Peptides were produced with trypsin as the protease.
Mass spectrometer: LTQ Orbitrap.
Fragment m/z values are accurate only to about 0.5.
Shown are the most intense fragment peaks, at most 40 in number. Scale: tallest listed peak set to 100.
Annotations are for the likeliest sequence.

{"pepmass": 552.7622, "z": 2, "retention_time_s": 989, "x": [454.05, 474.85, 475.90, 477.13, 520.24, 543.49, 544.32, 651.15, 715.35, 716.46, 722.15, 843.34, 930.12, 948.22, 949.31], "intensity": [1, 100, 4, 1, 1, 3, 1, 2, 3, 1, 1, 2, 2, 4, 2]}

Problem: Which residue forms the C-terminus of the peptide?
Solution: R, that is, arginine.

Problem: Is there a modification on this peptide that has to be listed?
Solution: None to report.

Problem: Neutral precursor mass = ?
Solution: It comes to 1103.510 Da, via (m/z − 1.00728) × 2.

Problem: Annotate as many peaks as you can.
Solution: y(8) (948.22), y(8)^2+ (474.85), b(5) (454.05), prec-H2O^2+ (543.49), y(8) 13C (949.31)

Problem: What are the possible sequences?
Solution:
* GVPEAMDMVR	firm

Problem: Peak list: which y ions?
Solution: y8.

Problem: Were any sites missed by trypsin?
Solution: The peptide contains none.

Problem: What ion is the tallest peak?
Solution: The peak at m/z 474.85 is y(8)^2+: the last 8 residues (PEAMDMVR), charge 2+.